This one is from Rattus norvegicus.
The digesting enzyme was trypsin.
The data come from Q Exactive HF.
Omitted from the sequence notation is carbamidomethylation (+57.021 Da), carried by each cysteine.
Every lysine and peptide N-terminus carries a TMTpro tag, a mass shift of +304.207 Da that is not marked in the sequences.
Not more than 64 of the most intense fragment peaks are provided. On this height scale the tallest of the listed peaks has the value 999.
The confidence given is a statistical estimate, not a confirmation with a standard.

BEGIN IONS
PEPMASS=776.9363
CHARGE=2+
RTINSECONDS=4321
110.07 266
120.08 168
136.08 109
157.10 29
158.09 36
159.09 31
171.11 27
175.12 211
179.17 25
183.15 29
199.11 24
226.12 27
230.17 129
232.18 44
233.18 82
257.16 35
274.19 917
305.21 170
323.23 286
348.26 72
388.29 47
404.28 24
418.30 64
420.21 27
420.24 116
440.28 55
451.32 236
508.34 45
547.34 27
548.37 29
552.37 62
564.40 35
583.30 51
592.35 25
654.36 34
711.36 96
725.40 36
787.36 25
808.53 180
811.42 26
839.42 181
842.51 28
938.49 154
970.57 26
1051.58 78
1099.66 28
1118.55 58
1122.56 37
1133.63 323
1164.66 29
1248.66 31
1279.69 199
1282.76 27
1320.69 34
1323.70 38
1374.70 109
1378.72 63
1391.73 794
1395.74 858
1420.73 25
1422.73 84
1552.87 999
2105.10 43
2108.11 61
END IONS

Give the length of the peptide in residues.
Its length is 10 residues.

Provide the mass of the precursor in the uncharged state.
That works out to 1551.858 Da: (m/z − 1.00728) × 2.

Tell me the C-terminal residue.
Arginine, R.

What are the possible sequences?
DYQQVLLDVR, 99%

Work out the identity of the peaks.
136.08 imm. Y
158.09 y1-NH3
175.12 y1
257.16 y2-NH3
274.19 y2
305.21 whole tag
420.24 b1
583.30 b2
711.36 b3
839.42 b4
842.51 y7
938.49 b5
970.57 y8
1051.58 b6
1133.63 y9
1164.66 b7
1279.69 b8
1552.87 p

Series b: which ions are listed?
b1, b2, b3, b4, b5, b6, b7 and b8.

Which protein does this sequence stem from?
TBC1 domain family member 20 (Tbc1d20, F7EVY6), residues 94 to 103.

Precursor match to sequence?
The error is -0.1 ppm, given a calculated m/z of 776.9364.

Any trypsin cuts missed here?
Count: 0.